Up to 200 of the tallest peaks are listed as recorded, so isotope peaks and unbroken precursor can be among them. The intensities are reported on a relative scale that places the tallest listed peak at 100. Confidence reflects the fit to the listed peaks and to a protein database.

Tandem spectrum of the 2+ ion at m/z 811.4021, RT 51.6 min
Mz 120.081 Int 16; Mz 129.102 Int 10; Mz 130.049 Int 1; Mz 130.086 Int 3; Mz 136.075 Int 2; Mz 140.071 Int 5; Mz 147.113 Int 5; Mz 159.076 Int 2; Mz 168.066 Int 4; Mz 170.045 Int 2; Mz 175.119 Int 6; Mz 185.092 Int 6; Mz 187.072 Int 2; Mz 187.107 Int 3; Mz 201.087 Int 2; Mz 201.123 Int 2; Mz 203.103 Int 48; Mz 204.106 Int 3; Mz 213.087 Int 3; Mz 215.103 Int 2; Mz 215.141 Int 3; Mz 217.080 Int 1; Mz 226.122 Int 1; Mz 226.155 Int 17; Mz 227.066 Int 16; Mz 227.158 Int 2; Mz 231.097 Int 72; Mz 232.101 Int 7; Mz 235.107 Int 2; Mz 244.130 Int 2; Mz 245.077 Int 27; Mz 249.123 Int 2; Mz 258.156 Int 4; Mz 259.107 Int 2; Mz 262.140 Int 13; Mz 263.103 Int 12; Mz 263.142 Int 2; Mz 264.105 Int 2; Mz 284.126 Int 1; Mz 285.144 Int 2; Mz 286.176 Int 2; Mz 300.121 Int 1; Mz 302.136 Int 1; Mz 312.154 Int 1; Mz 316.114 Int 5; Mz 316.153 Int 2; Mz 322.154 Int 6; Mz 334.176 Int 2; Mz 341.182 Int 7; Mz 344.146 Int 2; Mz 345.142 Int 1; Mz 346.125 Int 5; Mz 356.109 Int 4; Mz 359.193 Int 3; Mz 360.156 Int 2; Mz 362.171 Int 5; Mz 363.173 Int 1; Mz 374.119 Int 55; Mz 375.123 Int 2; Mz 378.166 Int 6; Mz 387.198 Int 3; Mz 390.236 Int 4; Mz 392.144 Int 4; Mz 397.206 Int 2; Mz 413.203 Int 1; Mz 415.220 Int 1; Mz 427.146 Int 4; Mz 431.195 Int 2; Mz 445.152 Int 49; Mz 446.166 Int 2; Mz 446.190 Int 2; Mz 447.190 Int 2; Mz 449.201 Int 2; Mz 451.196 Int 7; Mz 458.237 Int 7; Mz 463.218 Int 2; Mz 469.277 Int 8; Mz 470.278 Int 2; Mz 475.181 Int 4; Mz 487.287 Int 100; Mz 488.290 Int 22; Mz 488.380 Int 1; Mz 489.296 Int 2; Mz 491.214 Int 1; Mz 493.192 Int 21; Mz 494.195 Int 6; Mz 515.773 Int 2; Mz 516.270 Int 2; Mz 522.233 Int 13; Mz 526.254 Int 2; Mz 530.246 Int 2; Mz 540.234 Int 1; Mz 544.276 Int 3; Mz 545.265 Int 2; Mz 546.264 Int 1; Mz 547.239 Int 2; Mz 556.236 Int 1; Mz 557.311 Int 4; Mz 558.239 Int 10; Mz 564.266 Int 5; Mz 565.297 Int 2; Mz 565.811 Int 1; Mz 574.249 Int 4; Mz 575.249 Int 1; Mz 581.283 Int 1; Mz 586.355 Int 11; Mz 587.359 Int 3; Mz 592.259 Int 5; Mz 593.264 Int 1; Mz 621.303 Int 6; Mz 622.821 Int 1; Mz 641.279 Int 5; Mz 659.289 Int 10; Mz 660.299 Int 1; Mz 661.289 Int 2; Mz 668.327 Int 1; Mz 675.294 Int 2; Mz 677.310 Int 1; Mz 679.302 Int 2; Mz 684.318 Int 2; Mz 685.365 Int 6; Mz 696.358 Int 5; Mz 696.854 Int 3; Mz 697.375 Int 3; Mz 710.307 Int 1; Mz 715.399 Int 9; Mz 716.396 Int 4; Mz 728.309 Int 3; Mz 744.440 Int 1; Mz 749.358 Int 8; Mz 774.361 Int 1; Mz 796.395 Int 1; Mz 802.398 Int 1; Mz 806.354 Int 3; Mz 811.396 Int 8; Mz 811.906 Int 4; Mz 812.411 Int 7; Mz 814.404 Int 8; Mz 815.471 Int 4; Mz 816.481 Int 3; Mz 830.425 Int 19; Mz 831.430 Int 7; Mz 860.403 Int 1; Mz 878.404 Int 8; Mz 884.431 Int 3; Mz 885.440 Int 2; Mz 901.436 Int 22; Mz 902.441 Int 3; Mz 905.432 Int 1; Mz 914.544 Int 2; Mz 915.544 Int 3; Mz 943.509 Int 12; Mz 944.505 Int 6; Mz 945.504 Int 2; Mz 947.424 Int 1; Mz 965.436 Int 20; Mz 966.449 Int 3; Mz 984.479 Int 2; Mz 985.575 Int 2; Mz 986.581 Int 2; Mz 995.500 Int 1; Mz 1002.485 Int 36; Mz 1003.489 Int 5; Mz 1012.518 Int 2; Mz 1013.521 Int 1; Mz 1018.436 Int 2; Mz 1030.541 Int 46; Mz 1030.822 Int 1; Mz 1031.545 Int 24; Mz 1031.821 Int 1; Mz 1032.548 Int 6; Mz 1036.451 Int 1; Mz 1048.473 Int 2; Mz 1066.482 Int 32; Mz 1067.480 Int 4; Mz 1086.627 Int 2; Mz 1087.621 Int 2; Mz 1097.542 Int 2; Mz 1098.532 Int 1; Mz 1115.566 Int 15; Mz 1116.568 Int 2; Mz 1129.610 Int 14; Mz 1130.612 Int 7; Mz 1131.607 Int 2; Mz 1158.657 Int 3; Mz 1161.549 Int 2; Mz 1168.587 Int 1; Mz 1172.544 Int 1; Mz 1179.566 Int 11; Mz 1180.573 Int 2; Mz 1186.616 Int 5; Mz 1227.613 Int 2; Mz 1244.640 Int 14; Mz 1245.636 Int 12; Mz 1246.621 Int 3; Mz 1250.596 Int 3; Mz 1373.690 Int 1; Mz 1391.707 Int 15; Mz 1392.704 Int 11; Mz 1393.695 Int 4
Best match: TEFDVSLDEVPKDK (almost certain, 99%)
Mods: none; Elemental formula: C71H112N16O27; Share of listed intensity explained: 57%; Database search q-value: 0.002; Neutral mass: 1620.790 Da
Fragment ions: 120.081 is immonium F | 129.102 is y1-H2O | 130.086 is y1-NH3 | 147.113 is y1 | 187.107 is int. VS | 201.123 is int. SL | 203.103 is a2 | 204.106 is a2 13C | 213.087 is b2-H2O | 215.103 is int. DV | 217.080 is int. DE-CO | 226.155 is int. PK | 227.066 is int. DE-H2O | 227.158 is int. PK 13C | 231.097 is b2 | 232.101 is b2 13C | 235.107 is int. FD-CO | 244.130 is y2-H2O | 245.077 is int. DE | 262.140 is y2 | 263.103 is int. FD | 263.142 is y2 13C | 264.105 is int. FD 13C | 284.126 is int. DVS-H2O | 302.136 is int. DVS | 316.153 is int. SLD | 341.182 is int. PKD | 344.146 is int. DEV | 360.156 is b3-H2O | 362.171 is int. FDV | 363.173 is int. FDV 13C | 378.166 is b3 | 390.236 is y3 | 392.144 is int. EFD | 415.220 is int. DVSL | 449.201 is int. FDVS | 469.277 is y4-H2O | 470.278 is y4-H2O 13C | 475.181 is b4-H2O | 487.287 is y4 | 488.290 is y4 13C | 489.296 is y4 13C2 | 491.214 is int. EFDV | 493.192 is b4 | 494.195 is b4 13C | 515.773 is y9 2+ | 564.266 is a5 | 574.249 is b5-H2O | 575.249 is b5-H2O 13C | 586.355 is y5 | 587.359 is y5 13C | 592.259 is b5 | 593.264 is b5 13C | 622.821 is y11 2+ | 661.289 is b6-H2O | 696.358 is y12 2+ | 696.854 is y12 2+ 13C | 715.399 is y6 | 716.396 is y6 13C | 774.361 is b7-H2O | 802.398 is precursor-H2O 2+ | 811.396 is precursor 2+ | 830.425 is y7 | 831.430 is y7 13C | 943.509 is y8 | 944.505 is y8 13C | 945.504 is y8 13C2 | 1018.436 is b9-H2O | 1030.541 is y9 | 1031.545 is y9 13C | 1032.548 is y9 13C2 | 1036.451 is b9 | 1129.610 is y10 | 1130.612 is y10 13C | 1131.607 is y10 13C2 | 1227.613 is y11-NH3 | 1244.640 is y11 | 1245.636 is y11 13C | 1373.690 is y12-H2O | 1391.707 is y12 | 1392.704 is y12 13C | 1393.695 is y12 13C2

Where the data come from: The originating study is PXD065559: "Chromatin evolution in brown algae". Sample details: organism: Undaria pinnatifida; medium: Provasoli enriched seawater; extract: acid-extracted histones, in-gel trypsin digest; method: Orbitrap Astral, data-dependent acquisition. The protease here was trypsin. Fragmentation method: HCD.